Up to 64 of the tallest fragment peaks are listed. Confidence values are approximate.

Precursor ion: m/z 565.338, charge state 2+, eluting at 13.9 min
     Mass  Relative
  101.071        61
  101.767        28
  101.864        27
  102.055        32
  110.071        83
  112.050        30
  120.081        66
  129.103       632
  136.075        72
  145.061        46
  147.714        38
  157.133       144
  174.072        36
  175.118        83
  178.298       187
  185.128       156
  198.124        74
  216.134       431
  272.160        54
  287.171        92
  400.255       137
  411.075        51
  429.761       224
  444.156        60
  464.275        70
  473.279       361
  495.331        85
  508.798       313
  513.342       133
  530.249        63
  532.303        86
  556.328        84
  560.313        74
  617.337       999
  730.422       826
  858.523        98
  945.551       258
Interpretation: IASKIGSNALR
Confidence: very strong
Mods: none
Chemical formula: C48H88N16O15
Calculated mass: 1128.6615 Da
Share of listed intensity explained: 75%
Protein: Acrosin (ACR, P10323)
Residues: 285-295
Species: Homo sapiens
Observed mass: 1128.661 Da
Order not shown by the fragments: N8-L10
Annotation: y1 at 175.118, y4 at 473.279, y5 at 560.313, y6 at 617.337, y7 at 730.422, y8 at 858.523, y8 2+ at 429.761, y9 at 945.551, y10 2+ at 508.798, b2 at 185.128, b3 at 272.160, b4 at 400.255, b5 at 513.342, y9-H2O 2+ at 464.275, b5-H2O at 495.331, a2 at 157.133, precursor-H2O 2+ at 556.328, GS internal at 145.061, SK-H2O internal at 198.124, SK internal at 216.134, ASK internal at 287.171

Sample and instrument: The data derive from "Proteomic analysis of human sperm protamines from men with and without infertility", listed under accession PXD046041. The sample was taken from Homo sapiens. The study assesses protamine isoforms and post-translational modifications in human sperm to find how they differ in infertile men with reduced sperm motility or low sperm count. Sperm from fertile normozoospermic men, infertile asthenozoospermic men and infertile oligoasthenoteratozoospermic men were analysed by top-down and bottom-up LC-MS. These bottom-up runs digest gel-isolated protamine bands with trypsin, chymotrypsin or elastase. The peptides come from proteins digested with chymotrypsin. The instrument was Orbitrap Fusion Lumos.